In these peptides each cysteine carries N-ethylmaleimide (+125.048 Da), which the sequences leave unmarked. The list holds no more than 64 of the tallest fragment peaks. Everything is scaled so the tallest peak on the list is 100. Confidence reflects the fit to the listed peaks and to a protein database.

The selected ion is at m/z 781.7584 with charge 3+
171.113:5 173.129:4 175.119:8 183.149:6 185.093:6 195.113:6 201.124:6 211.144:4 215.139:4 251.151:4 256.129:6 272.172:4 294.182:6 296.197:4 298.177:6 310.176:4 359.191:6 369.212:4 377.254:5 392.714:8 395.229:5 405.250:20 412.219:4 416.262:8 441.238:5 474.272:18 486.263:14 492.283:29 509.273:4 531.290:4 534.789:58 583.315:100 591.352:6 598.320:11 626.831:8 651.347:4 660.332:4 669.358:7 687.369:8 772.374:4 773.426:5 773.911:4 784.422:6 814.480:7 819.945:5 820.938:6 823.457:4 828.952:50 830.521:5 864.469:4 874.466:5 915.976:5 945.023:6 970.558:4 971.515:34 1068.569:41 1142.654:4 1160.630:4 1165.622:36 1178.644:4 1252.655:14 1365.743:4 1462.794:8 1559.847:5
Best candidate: VSSLAASAPPPISPPPTIEDLQR (prob. 99%)
Modifications: none
Calculated mass: 2342.2482 Da
Mass error: +2.2 ppm
Cleavages seen: 14 of 22
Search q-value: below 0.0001
Taxon: Drosophila melanogaster
Peaks accounted for: 173.129 internal-SL-CO, 175.119 y_1, 183.149 internal-PI-CO, 185.093 internal-SP, 195.113 internal-PP, 201.124 internal-SL, 211.144 internal-PI, 215.139 internal-TI, 256.129 b_3-H2O, 298.177 internal-PIS, 359.191 internal-SSLA, 369.212 b_4-H2O, 395.229 internal-PPIS, 405.250 internal-PPPI, 416.262 y_3, 441.238 internal-PTIE, 486.263 y_8++, 492.283 internal-PPPIS, 531.290 y_4, 534.789 y_9++, 583.315 y_10++, 598.320 b_7-H2O, 626.831 y_11++, 660.332 y_5, 669.358 b_8-H2O, 687.369 b_8, 784.422 b_9, 819.945 y_15-H2O++, 828.952 y_15++, 864.469 y_16++, 874.466 y_7, 971.515 y_8, 1068.569 y_9, 1160.630 b_13-H2O, 1165.622 y_10, 1178.644 b_13, 1252.655 y_11, 1365.743 y_12, 1462.794 y_13, 1559.847 y_14

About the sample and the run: The sample was obtained from Drosophila melanogaster. The sample: strain: S2R+; material: cells; genotype: control knockdown (lacZ dsRNA). The protease here was trypsin. The instrument was Q Exactive Plus, and the fragmentation method was HCD.